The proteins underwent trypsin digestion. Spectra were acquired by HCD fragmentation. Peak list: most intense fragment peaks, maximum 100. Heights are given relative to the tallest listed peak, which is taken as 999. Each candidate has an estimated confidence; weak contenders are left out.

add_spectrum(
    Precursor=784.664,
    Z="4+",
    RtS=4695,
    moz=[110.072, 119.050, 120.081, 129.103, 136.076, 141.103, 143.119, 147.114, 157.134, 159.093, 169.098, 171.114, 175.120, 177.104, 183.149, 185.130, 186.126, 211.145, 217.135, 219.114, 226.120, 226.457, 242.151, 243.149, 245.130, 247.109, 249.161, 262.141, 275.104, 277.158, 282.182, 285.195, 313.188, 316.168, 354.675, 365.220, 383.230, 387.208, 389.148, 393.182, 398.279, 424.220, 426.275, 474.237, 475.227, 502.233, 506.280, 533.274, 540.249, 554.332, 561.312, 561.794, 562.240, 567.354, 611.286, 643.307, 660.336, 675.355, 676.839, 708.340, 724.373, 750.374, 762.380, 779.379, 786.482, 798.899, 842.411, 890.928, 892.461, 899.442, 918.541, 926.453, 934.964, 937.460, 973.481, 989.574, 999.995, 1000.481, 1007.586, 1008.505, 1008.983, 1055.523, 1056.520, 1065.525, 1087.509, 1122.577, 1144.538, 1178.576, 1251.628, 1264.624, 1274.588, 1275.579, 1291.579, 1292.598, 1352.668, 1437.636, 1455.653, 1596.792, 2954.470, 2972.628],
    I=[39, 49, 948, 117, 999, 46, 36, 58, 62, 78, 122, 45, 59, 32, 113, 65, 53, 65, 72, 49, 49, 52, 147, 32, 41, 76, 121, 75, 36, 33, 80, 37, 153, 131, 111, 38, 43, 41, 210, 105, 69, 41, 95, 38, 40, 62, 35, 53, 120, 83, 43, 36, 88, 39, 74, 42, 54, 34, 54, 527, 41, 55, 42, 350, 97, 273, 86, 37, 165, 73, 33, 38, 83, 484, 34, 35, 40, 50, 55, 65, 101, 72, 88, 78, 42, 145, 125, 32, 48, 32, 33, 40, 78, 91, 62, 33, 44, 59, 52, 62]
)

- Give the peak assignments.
  imm F 120.081
imm Y 136.076
internal GL-CO 143.119
internal LA-CO 157.134
internal GL 171.114
y1+ 175.120
internal PI-CO 183.149
internal LA 185.130
internal GK 186.126
internal PI 211.145
internal FA 219.114
internal QP 226.120
b3+ 242.151
y4-NH3++ 245.130
internal YL-CO 249.161
internal YL 277.158
internal PIA 282.182
a4+ 285.195
b4+ 313.188
internal PIAT 383.230
a5+ 398.279
b5+ 426.275
y4+ 506.280
b6+ 554.332
y10++ 561.794
internal PIATAL 567.354
internal PFTEGK 660.336
y12++ 676.839
y13++ 750.374
y14++ 798.899
y15++ 842.411
y16-NH3++ 890.928
y16++ 899.442
b10-H2O+ 918.541
y17-NH3++ 926.453
y17++ 934.964
y8+ 937.460
b11-H2O+ 989.574
b11+ 1007.586
y19-NH3++ 1056.520
y10+ 1122.577
y11+ 1251.628
y12+ 1352.668
y14+ 1596.792

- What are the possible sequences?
  AGLALQPIATALFANSPFTEGKPNGYLSMR
Confidence: 0.99

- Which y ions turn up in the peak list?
  y1, y4, y8, y10, y11, y12, y13, y14, y15, y16 and y17.

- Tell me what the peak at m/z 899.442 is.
  m/z 899.442 = y16++; the last 16 residues (NSPFTEGKPNGYLSMR), charge 2+.